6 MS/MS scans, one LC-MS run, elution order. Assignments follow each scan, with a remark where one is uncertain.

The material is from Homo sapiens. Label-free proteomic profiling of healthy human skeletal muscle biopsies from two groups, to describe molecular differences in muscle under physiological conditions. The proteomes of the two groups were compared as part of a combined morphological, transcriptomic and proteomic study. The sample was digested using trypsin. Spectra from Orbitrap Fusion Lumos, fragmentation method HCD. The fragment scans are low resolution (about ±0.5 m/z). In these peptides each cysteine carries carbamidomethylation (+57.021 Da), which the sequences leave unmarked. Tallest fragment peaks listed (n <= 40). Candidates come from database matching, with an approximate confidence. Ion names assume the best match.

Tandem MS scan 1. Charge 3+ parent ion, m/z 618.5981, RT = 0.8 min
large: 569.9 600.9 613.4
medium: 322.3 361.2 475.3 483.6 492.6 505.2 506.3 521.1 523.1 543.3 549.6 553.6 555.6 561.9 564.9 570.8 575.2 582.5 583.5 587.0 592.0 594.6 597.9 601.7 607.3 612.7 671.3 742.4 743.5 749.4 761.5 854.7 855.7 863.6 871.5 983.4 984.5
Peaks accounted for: 613.4 y(5); 983.4 y(9); 492.6 y(9) 2+; 863.6 y(15) 2+; 543.3 b(4); 671.3 b(5); 742.4 b(6); 871.5 b(7); 761.5 b(13) 2+; 561.9 b(10)-H2O 2+; 854.7 b(15) 2+ or y(15)-H2O 2+; 612.7 p-H2O 3+; 984.5 y(9) iso1
Match: QREEQAEPDGTEEADK, carrying a sodium ion in place of a proton (+21.982 Da) at an undetermined site
Conf.: good, 90%
Competing matches: n/a
Protein match: Myosin-7 (MYH7, P12883)

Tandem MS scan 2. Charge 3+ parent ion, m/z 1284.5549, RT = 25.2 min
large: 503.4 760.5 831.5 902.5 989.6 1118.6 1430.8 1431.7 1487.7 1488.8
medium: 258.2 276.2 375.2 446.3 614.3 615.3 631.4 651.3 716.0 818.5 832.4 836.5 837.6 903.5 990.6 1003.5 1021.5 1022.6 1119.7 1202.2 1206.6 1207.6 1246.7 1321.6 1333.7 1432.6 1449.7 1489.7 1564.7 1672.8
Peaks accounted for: 276.2 y(2); 375.2 y(3); 446.3 y(4); 503.4 y(5); 631.4 y(6); 760.5 y(7); 831.5 y(8); 902.5 y(9); 989.6 y(10); 1118.6 y(11); 1246.7 y(12); 1333.7 y(13); 1430.8 y(14); 716.0 y(14) 2+; 1487.7 y(15); 1672.8 y(17); 1207.6 y(34) 3+; 651.3 b(5); 836.5 b(7); 1021.5 b(9); 1206.6 b(11); 1321.6 b(12); 1449.7 b(13); 1564.7 b(14); 258.2 y(2)-H2O; 614.3 y(6)-NH3; 818.5 b(7)-H2O; 1003.5 b(9)-H2O; 832.4 y(8) iso1; 903.5 y(9) iso1; 990.6 y(10) iso1; 1119.7 y(11) iso1; 1488.8 y(15) iso1
Match: ETPWHGQGQGQDQDQDQDQGQGPSQESAAEQGAVEK selected as M+1
Conf.: good, 85%
Competing matches: n/a
Molecular formula: C155H232N50O66 | Monoisotopic mass: 3849.6335 Da | Backbone bonds with an ion: 23 of 35 | Protein match: Synaptophysin-like protein 2 (SYPL2, Q5VXT5)

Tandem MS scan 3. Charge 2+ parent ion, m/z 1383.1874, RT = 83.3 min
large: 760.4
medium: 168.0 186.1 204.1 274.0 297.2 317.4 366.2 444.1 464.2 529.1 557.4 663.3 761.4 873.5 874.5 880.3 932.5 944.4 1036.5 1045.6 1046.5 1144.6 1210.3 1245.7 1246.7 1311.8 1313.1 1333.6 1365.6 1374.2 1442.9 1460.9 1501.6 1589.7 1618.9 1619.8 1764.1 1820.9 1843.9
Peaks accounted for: 204.1 y(2); 317.4 y(3); 464.2 y(4); 663.3 y(6); 760.4 y(7); 873.5 y(8); 944.4 y(9); 1045.6 y(10); 1144.6 y(11); 1245.7 y(12); 1046.5 b(9); 1820.9 b(17); 186.1 y(2)-H2O; 1442.9 y(14)-NH3; 1501.6 b(14)-H2O; 761.4 y(7) iso1; 874.5 y(8) iso1
Match: YSCSFGDQTTSATLTVTALPAQFIGK selected as M+1
Conf.: good, 90%
Competing matches: n/a
Molecular formula: C122H190N30O41S | Monoisotopic mass: 2763.3425 Da | Backbone bonds with an ion: 11 of 25 | Protein match: Obscurin (OBSCN, Q5VST9)

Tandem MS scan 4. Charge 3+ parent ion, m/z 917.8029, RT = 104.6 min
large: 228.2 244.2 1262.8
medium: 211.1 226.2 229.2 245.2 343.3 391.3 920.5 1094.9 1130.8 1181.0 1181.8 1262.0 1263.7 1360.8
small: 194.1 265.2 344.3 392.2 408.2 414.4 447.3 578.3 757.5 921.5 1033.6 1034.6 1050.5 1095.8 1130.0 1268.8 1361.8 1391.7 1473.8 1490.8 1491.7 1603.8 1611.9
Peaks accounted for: 244.2 y(2); 343.3 y(3); 414.4 y(4); 757.5 y(7); 920.5 y(8); 1033.6 y(9); 1360.8 y(12); 1473.8 y(13); 1094.9 y(19) 2+; 1130.0 y(20) 2+; 1181.0 y(21) 2+; 1262.0 y(22) 2+; 228.2 b(2); 391.3 b(3); 226.2 y(2)-H2O; 211.1 b(2)-NH3; 921.5 y(8) iso1; 1034.6 y(9) iso1; 1361.8 y(12) iso1
Match: VQYTAYEEGVHLVEVLYDEVAVPK selected as M+1
Conf.: fair, 65%
Competing matches: n/a

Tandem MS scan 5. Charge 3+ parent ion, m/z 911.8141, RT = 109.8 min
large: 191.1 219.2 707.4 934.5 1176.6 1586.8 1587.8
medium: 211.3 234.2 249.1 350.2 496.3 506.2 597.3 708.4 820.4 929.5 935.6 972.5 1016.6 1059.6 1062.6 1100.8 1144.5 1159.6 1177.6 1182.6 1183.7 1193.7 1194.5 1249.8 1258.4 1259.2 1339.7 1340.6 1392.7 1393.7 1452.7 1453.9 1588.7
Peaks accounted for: 350.2 y(3); 506.2 y(4); 707.4 y(6); 820.4 y(7); 934.5 y(8); 1062.6 y(9); 1176.6 y(10); 1339.7 y(11); 1452.7 y(12); 972.5 b(9); 1182.6 b(11); 1159.6 y(10)-NH3; 708.4 y(6) iso1; 935.6 y(8) iso1; 1177.6 y(10) iso1; 1183.7 b(11) iso1; 1340.6 y(11) iso1; 1453.9 y(12) iso1
Match: FDLGPLLSEPLVLYNQNLSNRPSF
Conf.: good, 90%
Competing matches: n/a
Molecular formula: C126H193N31O37 | Monoisotopic mass: 2732.4174 Da | Backbone bonds with an ion: 11 of 23 | Protein match: Myozenin-1 (MYOZ1, Q9NP98)

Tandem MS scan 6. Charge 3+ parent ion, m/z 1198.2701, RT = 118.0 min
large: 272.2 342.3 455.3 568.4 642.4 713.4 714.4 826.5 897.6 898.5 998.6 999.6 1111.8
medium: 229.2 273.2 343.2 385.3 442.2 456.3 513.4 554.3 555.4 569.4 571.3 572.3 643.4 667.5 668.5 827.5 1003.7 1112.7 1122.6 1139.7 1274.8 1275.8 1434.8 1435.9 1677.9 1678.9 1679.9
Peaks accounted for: 272.2 y(2); 385.3 y(3); 513.4 y(4); 642.4 y(5); 713.4 y(6); 826.5 y(7); 897.6 y(8); 998.6 y(9); 1111.8 y(10); 1274.8 y(11); 1434.8 y(12); 1677.9 y(14); 229.2 b(2); 342.3 b(3); 455.3 b(4); 568.4 b(5); 667.5 b(6); 1139.7 b(11); 1122.6 b(11)-NH3; 456.3 b(4) iso1; 569.4 b(5) iso1; 827.5 y(7) iso1; 898.5 y(8) iso1; 999.6 y(9) iso1; 1112.7 y(10) iso1; 1275.8 y(11) iso1; 1435.9 y(12) iso1; 1678.9 y(14) iso1
Match: DLILLVNDTAAVAYDPTENECYLTALAEQIPR selected as M+1
Conf.: fair, 75%
Competing matches: DLILLVNDTAAVAYDPTEN[Deamidated]ECYLTALAEQIPR [speculative, 10%]
Protein match: Kelch-like protein 41 (KLHL41, O60662)